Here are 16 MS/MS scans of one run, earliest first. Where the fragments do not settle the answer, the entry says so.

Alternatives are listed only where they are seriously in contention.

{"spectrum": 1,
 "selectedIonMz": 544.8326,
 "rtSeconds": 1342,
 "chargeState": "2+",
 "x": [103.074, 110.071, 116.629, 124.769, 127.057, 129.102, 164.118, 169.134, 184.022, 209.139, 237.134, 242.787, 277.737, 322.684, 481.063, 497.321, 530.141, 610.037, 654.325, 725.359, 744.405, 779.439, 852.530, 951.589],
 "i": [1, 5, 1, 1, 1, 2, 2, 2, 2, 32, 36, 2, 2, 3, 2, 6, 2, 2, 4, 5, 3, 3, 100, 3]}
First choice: no confident match

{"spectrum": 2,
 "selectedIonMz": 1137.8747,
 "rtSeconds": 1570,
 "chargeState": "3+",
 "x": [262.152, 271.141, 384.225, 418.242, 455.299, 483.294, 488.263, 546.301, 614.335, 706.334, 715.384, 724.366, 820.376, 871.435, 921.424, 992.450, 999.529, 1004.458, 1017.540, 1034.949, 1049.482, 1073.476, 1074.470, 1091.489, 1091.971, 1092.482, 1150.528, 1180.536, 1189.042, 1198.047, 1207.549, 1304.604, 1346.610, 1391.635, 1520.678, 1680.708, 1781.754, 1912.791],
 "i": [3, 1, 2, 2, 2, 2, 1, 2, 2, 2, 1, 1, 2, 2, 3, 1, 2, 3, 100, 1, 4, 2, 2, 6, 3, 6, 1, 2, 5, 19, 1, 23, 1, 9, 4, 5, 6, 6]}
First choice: N[Deamidated]LLTSHGFKLVNGVM[Oxidation]TC[Carbamidomethyl]ESPGTGATNC[Carbamidomethyl]GAGVSR isolated at M+2
Conf.: 90%
Calculated monoisotopic mass: 3408.5861 Da; Organism: Ferrimicrobium acidiphilum
Identified fragments: y_2 at 262.15, int. VNG at 271.14, int. LVNG at 384.23, y_4 at 418.24, int. KLVN at 455.30, y_6 at 546.30, y_7 at 706.33, b_7 at 724.37, y_8 at 820.38, b_8 at 871.44, y_9 at 921.42, b_9 at 999.53, y_11 at 1049.48, y_12 at 1150.53, y_13 at 1207.55, y_14 at 1304.60, y_15 at 1391.64, y_16 at 1520.68, y_17 at 1680.71, y_18 at 1781.75

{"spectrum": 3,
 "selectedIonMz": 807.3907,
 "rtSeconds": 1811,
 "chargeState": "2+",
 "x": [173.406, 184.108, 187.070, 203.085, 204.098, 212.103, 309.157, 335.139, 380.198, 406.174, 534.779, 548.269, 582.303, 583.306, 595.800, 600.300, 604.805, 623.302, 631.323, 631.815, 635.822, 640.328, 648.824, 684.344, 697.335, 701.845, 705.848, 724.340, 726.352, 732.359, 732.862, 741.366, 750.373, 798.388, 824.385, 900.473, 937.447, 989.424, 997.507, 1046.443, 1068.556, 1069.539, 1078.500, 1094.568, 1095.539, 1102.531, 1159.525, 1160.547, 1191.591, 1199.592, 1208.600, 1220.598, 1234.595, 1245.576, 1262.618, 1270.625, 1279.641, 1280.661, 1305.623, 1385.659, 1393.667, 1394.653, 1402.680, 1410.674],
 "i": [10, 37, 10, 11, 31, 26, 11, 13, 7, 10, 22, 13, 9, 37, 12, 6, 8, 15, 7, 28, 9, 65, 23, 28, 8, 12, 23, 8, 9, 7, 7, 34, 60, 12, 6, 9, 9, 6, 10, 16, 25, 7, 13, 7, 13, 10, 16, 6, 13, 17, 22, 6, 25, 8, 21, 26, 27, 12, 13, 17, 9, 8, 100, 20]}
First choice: NPPAGSYHLGTIAMAN
Conf.: 99%
Calculated monoisotopic mass: 1612.7668 Da; Organism: Ferrimicrobium acidiphilum; Peptide ends: one end was not made by the enzyme
Identified fragments: a_2 at 184.11, y_2-NH3 at 187.07, int. AM at 203.09, y_2 at 204.10, b_2 at 212.10, b_3 at 309.16, y_3 at 335.14, b_4 at 380.20, y_4 at 406.17, b_11²⁺ at 548.27, b_12-H2O²⁺ at 595.80, b_12²⁺ at 604.81, b_13-H2O²⁺ at 631.32, b_13-NH3²⁺ at 631.82, b_13²⁺ at 640.33, b_14-NH3²⁺ at 697.34, y_14²⁺ at 701.85, b_14²⁺ at 705.85, b_15-H2O²⁺ at 732.36, b_15-NH3²⁺ at 732.86, b_15²⁺ at 741.37, y_15²⁺ at 750.37, p-H2O²⁺ at 798.39, b_8 at 824.39, b_9 at 937.45, b_11-NH3 at 1078.50, b_11 at 1095.54, y_11-NH3 at 1160.55, b_12-NH3 at 1191.59, b_12 at 1208.60, y_12 at 1234.60, b_13-NH3 at 1262.62, b_13 at 1279.64, y_13 at 1305.62, y_14-NH3 at 1385.66, b_14-NH3 at 1393.67, y_14 at 1402.68, b_14 at 1410.67

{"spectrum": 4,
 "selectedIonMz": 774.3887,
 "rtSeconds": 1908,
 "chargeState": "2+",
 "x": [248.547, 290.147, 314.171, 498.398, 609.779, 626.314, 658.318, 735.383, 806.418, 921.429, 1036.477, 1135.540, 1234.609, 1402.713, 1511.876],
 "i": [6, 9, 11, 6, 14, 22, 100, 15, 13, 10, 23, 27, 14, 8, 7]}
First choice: EAIVVN[Deamidated]DAPGFATSR
Conf.: 90%
Calculated monoisotopic mass: 1546.7627 Da; Organism: Ferrimicrobium acidiphilum
Identified fragments: b_3 at 314.17, y_7 at 735.38, y_8 at 806.42, y_9 at 921.43, y_10 at 1036.48, y_11 at 1135.54, y_12 at 1234.61

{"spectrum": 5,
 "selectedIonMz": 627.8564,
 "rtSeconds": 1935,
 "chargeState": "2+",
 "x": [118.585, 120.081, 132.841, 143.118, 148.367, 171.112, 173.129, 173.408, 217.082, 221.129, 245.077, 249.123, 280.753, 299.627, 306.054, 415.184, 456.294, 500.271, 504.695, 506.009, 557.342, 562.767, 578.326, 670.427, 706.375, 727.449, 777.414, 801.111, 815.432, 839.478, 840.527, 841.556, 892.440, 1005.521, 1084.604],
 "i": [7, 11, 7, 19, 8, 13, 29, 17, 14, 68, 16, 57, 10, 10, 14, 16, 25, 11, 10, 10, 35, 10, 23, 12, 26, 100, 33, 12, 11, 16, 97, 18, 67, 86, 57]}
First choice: VAN[Deamidated]ELGLTPLAR
Conf.: 98%
Calculated monoisotopic mass: 1253.6980 Da; Organism: Ferrimicrobium acidiphilum
Identified fragments: a_2 at 143.12, b_2 at 171.11, int. N[Deamidated]E-CO at 217.08, int. N[Deamidated]E at 245.08, b_4 at 415.18, y_4 at 456.29, y_5 at 557.34, y_11²⁺ at 578.33, y_6 at 670.43, y_7 at 727.45, y_8 at 840.53, y_10 at 1084.60

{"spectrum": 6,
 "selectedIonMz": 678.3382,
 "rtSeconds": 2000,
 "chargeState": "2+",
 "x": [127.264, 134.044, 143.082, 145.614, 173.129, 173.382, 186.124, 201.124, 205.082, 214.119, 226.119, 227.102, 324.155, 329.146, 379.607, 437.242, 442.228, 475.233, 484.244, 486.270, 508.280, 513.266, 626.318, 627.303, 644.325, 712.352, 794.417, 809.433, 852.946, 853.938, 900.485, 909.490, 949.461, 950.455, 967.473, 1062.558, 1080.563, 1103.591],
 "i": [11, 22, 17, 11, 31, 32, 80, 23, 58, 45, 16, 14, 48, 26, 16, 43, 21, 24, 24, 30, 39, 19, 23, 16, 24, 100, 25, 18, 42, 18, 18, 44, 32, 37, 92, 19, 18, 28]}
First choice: VTLDNTPPELAAD
Conf.: 99%
Calculated monoisotopic mass: 1354.6616 Da; Organism: Ferrimicrobium acidiphilum; Peptide ends: one end was not made by the enzyme
Identified fragments: y_1 at 134.04, int. AA at 143.08, a_2 at 173.13, b_2 at 201.12, y_2 at 205.08, int. PE at 227.10, int. PPE at 324.16, int. PPEL at 437.24, int. PPELA at 508.28, b_6-H2O at 626.32, b_6-NH3 at 627.30, b_6 at 644.33, y_7 at 712.35, b_9-H2O at 949.46, b_9-NH3 at 950.46, b_9 at 967.47, b_10 at 1080.56

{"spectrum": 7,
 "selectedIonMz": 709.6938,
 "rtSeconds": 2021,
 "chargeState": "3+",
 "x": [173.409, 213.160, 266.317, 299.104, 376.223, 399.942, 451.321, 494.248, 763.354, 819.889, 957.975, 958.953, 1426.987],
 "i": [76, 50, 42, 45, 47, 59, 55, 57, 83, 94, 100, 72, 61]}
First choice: VIYLISSHLETGHYFNPH
Conf.: 60%
Identified fragments: b_2 at 213.16, b_3 at 376.22, y_13²⁺ at 763.35, y_14²⁺ at 819.89, y_16²⁺ at 957.98

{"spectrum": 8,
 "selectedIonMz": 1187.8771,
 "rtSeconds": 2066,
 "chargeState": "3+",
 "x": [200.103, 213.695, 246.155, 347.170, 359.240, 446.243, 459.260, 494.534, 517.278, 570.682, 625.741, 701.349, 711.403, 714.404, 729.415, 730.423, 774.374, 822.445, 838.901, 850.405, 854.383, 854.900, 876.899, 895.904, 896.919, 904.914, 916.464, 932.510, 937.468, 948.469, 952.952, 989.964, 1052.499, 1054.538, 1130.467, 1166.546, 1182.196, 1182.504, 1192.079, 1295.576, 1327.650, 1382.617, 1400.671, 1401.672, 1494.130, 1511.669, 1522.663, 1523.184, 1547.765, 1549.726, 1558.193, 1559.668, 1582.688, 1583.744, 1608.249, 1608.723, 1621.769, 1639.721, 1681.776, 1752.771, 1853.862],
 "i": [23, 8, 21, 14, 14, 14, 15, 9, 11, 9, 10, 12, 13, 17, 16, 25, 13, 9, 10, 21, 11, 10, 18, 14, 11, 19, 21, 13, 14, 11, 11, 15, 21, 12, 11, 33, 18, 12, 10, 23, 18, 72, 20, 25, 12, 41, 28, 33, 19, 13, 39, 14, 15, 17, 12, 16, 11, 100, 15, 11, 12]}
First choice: AQFVAGGERPAGC[Carbamidomethyl]VFC[Carbamidomethyl]TIGAESENDDSNYVIAR isolated at M+1
Conf.: 99%
Calculated monoisotopic mass: 3559.6096 Da; Organism: Ferrimicrobium acidiphilum
Identified fragments: b_2 at 200.10, y_2 at 246.16, b_3 at 347.17, y_3 at 359.24, b_4 at 446.24, b_5 at 517.28, b_15²⁺ at 774.37, y_7 at 822.45, b_16²⁺ at 854.38, y_16²⁺ at 876.90, b_17-H2O²⁺ at 895.90, b_17²⁺ at 904.91, b_9 at 916.46, y_8 at 937.47, b_18-NH3²⁺ at 952.95, b_19²⁺ at 989.96, y_9 at 1052.50, y_10 at 1166.55, y_11 at 1295.58, y_12 at 1382.62, b_14 at 1400.67, b_14 13C at 1401.67, y_13 at 1511.67, y_28²⁺ at 1522.66, b_15 at 1547.77, y_29²⁺ at 1558.19, y_14 at 1582.69, y_15 at 1639.72, y_16 at 1752.77, y_17 at 1853.86

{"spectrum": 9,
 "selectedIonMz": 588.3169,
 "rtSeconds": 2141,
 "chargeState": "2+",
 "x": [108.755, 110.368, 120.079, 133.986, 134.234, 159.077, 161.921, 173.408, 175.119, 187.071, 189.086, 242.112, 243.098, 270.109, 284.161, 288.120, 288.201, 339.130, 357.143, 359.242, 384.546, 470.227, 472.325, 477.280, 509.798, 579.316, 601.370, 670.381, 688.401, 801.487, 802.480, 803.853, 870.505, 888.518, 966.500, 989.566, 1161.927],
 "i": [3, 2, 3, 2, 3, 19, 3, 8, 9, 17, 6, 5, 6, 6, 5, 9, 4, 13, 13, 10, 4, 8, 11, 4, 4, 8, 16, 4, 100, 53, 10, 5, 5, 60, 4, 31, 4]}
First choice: N[Deamidated]ATSLSQ[Deamidated]LALR
Conf.: 98%
Calculated monoisotopic mass: 1174.6194 Da; Organism: Ferrimicrobium acidiphilum
Identified fragments: a_2 at 159.08, y_1 at 175.12, b_2 at 187.07, int. TS at 189.09, b_3-H2O at 270.11, b_3 at 288.12, y_2 at 288.20, b_4-H2O at 357.14, y_3 at 359.24, b_5-H2O at 470.23, y_4 at 472.33, p-H2O²⁺ at 579.32, y_5 at 601.37, y_6-H2O at 670.38, y_6 at 688.40, y_7 at 801.49, y_8-H2O at 870.51, y_8 at 888.52, y_9 at 989.57

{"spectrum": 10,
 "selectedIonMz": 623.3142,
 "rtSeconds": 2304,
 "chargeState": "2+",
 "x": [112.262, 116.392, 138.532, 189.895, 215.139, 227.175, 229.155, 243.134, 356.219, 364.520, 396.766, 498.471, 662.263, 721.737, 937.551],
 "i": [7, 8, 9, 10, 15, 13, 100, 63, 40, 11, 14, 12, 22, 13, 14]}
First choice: IEIIGSSSDDPL
Conf.: 80%
Identified fragments: a_2 at 215.14, int. II at 227.18, y_2 at 229.16, b_2 at 243.13, b_3 at 356.22

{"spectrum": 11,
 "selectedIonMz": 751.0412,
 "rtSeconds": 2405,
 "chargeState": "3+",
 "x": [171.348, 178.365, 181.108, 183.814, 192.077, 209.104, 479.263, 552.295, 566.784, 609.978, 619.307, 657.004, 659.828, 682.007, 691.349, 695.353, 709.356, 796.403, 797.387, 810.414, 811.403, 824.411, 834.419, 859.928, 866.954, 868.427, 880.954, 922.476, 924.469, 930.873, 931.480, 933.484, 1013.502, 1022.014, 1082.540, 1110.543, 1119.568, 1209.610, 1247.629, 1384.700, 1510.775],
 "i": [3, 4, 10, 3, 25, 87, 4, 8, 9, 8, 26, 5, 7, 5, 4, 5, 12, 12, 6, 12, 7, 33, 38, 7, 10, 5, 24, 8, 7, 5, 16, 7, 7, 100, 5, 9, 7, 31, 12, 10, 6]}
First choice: AHPGDYLLHGAWVPFGHITY
Conf.: 90%
Calculated monoisotopic mass: 2250.1011 Da; Organism: Ferrimicrobium acidiphilum; Peptide ends: one end was not made by the enzyme
Identified fragments: a_2 at 181.11, b_2 at 209.10, int. PFGHI at 552.30, b_11²⁺ at 566.78, b_12²⁺ at 659.83, b_13²⁺ at 709.36, y_7 at 834.42, b_16²⁺ at 859.93, y_8 at 933.48, y_18²⁺ at 1022.01, y_9 at 1119.57, y_11 at 1247.63, y_12 at 1384.70

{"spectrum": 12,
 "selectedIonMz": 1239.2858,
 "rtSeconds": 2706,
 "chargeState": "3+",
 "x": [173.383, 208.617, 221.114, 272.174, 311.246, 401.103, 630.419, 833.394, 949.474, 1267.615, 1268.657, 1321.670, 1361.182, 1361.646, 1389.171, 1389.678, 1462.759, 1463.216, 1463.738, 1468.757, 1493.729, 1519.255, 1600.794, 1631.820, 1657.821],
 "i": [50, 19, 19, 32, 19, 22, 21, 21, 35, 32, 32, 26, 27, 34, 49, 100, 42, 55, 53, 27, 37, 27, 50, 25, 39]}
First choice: GSSVALYLFGWNRPAEGLTTTGDSTAIQDFSSIPR isolated at M+1
Conf.: 60%
Identified fragments: y_2 at 272.17, y_8 at 949.47, y_24²⁺ at 1267.62, y_12 at 1321.67, y_26²⁺ at 1389.17, y_26²⁺ 13C at 1389.68, y_14 at 1493.73, y_28²⁺ at 1519.26, y_29²⁺ at 1600.79

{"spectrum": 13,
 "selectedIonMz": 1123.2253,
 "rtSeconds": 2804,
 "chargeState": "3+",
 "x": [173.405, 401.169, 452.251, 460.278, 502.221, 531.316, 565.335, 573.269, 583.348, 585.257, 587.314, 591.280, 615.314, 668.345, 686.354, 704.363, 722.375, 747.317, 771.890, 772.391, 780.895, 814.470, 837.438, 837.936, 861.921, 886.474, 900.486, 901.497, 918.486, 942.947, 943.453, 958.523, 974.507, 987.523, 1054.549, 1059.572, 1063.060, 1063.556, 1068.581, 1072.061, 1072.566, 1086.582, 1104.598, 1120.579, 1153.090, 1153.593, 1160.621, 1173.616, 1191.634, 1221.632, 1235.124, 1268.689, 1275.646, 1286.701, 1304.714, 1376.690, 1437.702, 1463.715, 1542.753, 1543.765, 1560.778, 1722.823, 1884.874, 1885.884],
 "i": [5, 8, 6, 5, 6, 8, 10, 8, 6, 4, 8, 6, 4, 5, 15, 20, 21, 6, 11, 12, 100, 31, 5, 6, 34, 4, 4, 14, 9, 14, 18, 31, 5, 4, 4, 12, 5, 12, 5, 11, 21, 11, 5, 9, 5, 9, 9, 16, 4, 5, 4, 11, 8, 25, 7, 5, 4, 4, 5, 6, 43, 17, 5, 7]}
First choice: IWRTFGLKPHM[Oxidation]VESFTVSN[Deamidated]DPEFTEKVR
Conf.: 35%
Identified fragments: y_4 at 531.32, y_16²⁺ at 943.45, y_8-H2O at 987.52, y_9 at 1120.58, y_16 at 1885.88

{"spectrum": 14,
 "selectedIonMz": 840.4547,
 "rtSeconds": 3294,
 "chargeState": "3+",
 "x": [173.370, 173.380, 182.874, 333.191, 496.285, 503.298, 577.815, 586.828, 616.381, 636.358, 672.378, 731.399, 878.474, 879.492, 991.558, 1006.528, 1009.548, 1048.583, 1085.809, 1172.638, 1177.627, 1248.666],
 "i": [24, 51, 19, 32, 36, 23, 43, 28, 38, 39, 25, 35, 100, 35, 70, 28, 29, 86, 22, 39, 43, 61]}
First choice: VLRPQ[Deamidated]EIATYVAEGLFDLGITGR
Conf.: 85%
Calculated monoisotopic mass: 2518.3431 Da; Organism: Ferrimicrobium acidiphilum
Identified fragments: y_3 at 333.19, y_9²⁺ at 496.29, y_5 at 503.30, b_10-H2O²⁺ at 577.82, b_10²⁺ at 586.83, y_6 at 616.38, b_11²⁺ at 636.36, y_7 at 731.40, y_8 at 878.47, y_9 at 991.56, y_10 at 1048.58, b_10 at 1172.64, y_11 at 1177.63, y_12 at 1248.67

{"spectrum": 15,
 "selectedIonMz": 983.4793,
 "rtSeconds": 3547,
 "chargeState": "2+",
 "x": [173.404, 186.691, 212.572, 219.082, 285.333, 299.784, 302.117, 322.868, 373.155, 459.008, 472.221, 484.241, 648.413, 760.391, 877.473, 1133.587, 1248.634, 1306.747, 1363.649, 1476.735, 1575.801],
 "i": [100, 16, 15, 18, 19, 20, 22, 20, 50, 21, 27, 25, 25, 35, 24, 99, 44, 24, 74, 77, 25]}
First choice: SMTAVLDDPYILYYSSK
Conf.: 99%
Calculated monoisotopic mass: 1964.9441 Da; Organism: Ferrimicrobium acidiphilum; Peptide ends: one end was not made by the enzyme
Identified fragments: b_2 at 219.08, b_3-H2O at 302.12, b_4-H2O at 373.16, b_5-H2O at 472.22, y_4 at 484.24, y_6 at 760.39, y_9 at 1133.59, y_10 at 1248.63, y_11 at 1363.65, y_12 at 1476.74, y_13 at 1575.80

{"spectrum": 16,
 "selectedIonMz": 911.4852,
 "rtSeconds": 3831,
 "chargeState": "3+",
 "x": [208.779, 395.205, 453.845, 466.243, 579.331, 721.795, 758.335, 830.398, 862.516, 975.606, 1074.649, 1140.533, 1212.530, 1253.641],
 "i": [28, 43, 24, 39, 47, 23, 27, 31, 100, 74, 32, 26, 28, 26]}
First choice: VSLPELDEEQLEEFVIGLLLAGYR
Conf.: 90%
Calculated monoisotopic mass: 2731.4320 Da; Organism: Ferrimicrobium acidiphilum; Peptide ends: one end was not made by the enzyme
Identified fragments: y_3 at 395.21, y_4 at 466.24, y_5 at 579.33, y_8 at 862.52, y_9 at 975.61, y_10 at 1074.65, b_10 at 1140.53, b_11 at 1253.64

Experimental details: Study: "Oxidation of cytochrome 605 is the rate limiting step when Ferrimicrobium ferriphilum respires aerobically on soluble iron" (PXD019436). This one is from Ferrimicrobium acidiphilum DSM 19497. Sample details: strain: DSM 19497; material: cells. enzyme=trypsin. Fragmentation: HCD; instrument: Orbitrap Fusion.